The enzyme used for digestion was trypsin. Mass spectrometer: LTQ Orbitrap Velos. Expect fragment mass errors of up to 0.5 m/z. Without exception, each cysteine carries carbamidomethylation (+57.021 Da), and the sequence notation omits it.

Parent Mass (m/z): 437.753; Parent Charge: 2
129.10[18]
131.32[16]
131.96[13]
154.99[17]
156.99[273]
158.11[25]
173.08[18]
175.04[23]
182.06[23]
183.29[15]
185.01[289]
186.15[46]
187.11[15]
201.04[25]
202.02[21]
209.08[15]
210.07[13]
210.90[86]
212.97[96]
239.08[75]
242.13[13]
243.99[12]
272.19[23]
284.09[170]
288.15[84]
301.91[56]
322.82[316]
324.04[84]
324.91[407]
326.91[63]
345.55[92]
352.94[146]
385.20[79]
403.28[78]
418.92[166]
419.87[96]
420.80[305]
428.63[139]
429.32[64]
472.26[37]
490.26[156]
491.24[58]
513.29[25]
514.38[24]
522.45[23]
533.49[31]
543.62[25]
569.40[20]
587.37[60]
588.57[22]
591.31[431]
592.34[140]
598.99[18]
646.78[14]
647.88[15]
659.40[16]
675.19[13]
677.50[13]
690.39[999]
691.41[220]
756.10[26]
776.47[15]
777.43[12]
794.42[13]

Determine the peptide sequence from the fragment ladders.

The 2+ precursor at m/z 437.753 corresponds to a neutral mass of 873.491 Da.

y series, C-terminal residue first, counted from water plus a proton (19.018):
y1 175.04: +156.02 = R
y2 288.15: +113.11 = L/I
y3 403.28: +115.13 = D
y4 490.26: +86.98 = S
y5 591.31: +101.05 = T
y6 690.39: +99.08 = V
MH+ minus the last y ion: 184.11 = a mass that would fit A + L/I, or P + S

From the N-terminus, the b series, with one proton (1.007) as its origin:
b2 185.01: +184.00 = a mass that would fit A + L/I, or P + S
b3 284.09: +99.08 = V
b ion 587.37: +303.28 = a mass that would fit F + R, or M(+15.99) + R
Interval from the last b ion to the full peptide (MH+ less H2O): 269.12 = a mass that would fit L/I + R

Together the steps give [184.00 Da]VTSDLR, with each open stretch written as its mass. L stands for leucine or isoleucine, which have the same mass.

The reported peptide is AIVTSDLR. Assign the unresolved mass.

- AI: calculated 184.121, observed 184.00
The peptide's calculated mass is 873.492 Da.

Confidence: secure
Peak assignments:
690.39	y6
591.31	y5
185.01	b2
156.99	y1-H2O or a2
691.41	y6+i
284.09	b3
490.26	y4
592.34	y5+i
428.63	precursor-H2O²⁺
345.55	y6²⁺
288.15	y2
403.28	y3
587.37	b6
491.24	y4+i
175.04	y1
588.57	b6+i
569.40	b6-H2O